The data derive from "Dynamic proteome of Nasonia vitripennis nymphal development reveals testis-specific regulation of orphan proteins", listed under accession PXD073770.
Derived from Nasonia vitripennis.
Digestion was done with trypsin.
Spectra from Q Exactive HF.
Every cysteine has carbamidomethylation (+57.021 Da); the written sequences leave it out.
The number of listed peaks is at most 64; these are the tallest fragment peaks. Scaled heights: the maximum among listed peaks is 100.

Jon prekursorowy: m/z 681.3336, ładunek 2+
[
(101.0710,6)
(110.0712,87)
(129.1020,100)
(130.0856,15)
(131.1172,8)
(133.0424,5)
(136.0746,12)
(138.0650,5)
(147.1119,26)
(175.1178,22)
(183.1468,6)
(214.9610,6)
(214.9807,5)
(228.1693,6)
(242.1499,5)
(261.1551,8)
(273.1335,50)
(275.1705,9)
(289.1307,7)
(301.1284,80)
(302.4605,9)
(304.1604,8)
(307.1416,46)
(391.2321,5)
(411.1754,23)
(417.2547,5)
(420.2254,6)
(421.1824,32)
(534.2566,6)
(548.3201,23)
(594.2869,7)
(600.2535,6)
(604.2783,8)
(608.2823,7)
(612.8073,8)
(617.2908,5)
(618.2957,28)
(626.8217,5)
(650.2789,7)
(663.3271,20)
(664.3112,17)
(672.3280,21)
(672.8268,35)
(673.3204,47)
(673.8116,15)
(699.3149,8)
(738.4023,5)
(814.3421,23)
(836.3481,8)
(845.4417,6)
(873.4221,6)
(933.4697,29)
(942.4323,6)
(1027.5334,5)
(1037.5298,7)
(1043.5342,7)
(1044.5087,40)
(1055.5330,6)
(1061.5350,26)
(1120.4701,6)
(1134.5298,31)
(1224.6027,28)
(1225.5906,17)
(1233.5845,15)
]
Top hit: HYQGNVDKLCK
Assignment confidence: 0.99
Other possibilities: none close
Mods: only the fixed ones
Chemical formula: C58H92N18O18S
Calculated mass: 1360.6558 Da
Error: -2.3 ppm
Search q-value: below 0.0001
Protein match: Protein ROP (100119538, A0A7M7LJ98)
Protein positions: 358-368
Measured neutral mass: 1360.653 Da
Fragment ions: 101.0710 (Imm-Q), 110.0712 (Imm-H), 129.1020 (y1-18), 130.0856 (y1-17), 133.0424 (Imm-C(cam)), 136.0746 (Imm-Y), 147.1119 (y1), 273.1335 (a2), 289.1307 (y2-18), 301.1284 (b2), 307.1416 (y2), 411.1754 (b3-18), 420.2254 (y3), 548.3201 (y4), 600.2535 (b5), 604.2783 (y10-17^2), 608.2823 (b10^2), 612.8073 (y10^2), 672.3280 (precursor-18^2), 672.8268 (precursor-17^2), 699.3149 (b6), 814.3421 (b7), 933.4697 (y8), 942.4323 (b8), 1027.5334 (a9), 1037.5298 (b9-18), 1043.5342 (y9-18), 1044.5087 (y9-17), 1055.5330 (b9), 1061.5350 (y9), 1224.6027 (y10)